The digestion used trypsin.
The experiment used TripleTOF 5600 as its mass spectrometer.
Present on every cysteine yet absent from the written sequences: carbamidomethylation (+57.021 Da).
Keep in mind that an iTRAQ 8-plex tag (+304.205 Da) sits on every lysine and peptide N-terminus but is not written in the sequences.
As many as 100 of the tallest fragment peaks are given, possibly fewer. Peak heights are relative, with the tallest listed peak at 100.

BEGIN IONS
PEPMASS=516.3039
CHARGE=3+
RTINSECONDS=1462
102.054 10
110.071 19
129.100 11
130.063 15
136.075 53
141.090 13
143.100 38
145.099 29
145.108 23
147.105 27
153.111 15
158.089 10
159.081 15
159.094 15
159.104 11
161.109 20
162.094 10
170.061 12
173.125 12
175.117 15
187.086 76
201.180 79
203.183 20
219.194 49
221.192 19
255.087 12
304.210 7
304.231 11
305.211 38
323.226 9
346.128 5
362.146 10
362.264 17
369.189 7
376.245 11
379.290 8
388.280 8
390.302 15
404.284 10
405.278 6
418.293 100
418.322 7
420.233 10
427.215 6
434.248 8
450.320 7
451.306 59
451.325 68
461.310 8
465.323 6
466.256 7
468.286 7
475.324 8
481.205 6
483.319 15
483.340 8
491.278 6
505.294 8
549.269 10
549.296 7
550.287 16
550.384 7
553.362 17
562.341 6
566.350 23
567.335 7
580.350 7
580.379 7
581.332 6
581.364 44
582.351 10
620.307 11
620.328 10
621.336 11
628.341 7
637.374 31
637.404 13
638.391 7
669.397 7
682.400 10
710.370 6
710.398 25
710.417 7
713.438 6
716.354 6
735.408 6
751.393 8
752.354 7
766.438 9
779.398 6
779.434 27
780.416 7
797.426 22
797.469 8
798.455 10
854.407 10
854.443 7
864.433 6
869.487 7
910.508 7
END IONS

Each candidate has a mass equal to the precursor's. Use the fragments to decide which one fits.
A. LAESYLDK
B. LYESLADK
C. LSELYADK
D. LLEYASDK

B, sequence LYESLADK.

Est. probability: 99%
Fragment annotation:
y1: 451.325
y2: 566.350
y3: 637.374
b1: 418.293
b2: 581.364
b3: 710.398
b4: 797.426
b5: 910.508
b4-H2O: 779.434
a1: 390.302
a2: 553.362
a3: 682.400
immonium E: 102.054
immonium Y: 136.075
whole tag: 305.211